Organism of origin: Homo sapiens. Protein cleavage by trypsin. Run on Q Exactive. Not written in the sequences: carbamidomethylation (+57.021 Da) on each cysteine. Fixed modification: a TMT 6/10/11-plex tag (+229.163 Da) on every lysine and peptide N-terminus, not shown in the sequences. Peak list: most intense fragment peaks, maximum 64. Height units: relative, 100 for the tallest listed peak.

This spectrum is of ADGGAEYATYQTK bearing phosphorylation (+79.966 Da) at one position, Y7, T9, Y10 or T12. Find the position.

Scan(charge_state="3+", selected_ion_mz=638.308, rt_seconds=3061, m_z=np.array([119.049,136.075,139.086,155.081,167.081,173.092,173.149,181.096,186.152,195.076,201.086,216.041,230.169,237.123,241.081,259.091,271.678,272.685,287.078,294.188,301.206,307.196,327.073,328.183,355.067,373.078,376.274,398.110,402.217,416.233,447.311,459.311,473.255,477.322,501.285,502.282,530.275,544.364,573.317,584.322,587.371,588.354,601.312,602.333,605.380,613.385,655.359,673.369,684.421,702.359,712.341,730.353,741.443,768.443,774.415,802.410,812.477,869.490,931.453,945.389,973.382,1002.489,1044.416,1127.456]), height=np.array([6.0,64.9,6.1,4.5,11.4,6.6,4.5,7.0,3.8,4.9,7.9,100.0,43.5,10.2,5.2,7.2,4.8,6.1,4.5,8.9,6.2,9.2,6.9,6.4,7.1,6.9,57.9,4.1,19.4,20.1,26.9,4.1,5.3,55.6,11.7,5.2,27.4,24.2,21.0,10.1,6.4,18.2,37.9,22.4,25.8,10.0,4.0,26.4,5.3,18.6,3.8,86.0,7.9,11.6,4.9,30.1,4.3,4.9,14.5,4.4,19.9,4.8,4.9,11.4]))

A fit to y(5) at 869.490, b(7) at 973.382 and b(8) at 1044.416 is obtained with Y7 and not with T9. A fit to y(4) at 768.443, b(7) at 973.382 and b(8) at 1044.416 is obtained with Y7 and not with Y10. The signal assigned to y(2) at 477.322, y(3) at 605.380 and b(7) at 973.382 is compatible with Y7 and not with T12. The site is Y7: ADGGAEY[+79.9663]ATYQTK.

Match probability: 99%
Fragment matches:
| m/z | ion |
|---|---|
| 376.274 | y(1) |
| 477.322 | y(2) |
| 605.380 | y(3) |
| 768.443 | y(4) |
| 869.490 | y(5) |
| 301.206 | b(1) |
| 416.233 | b(2) |
| 473.255 | b(3) |
| 530.275 | b(4) |
| 601.312 | b(5) |
| 730.353 | b(6) |
| 973.382 | b(7) |
| 1044.416 | b(8) |
| 459.311 | y(2)-H2O |
| 587.371 | y(3)-H2O |
| 588.354 | y(3)-NH3 |
| 294.188 | y(3)-H2O++ |
| 712.341 | b(6)-H2O |
| 1127.456 | b(9)-H2O |
| 502.282 | a(4) |
| 573.317 | a(5) |
| 702.359 | a(6) |
| 945.389 | a(7) |
| 155.081 | int(AT-H2O) |
| 173.092 | int(AT) |
| 201.086 | int(AE) |
| 355.067 | int(EY[+79.9663]-H2O) |
| 373.078 | int(EY[+79.9663]) |
| 136.075 | imm(Y) |
| 216.041 | imm(Y(ph)) |
| 230.169 | intact tag |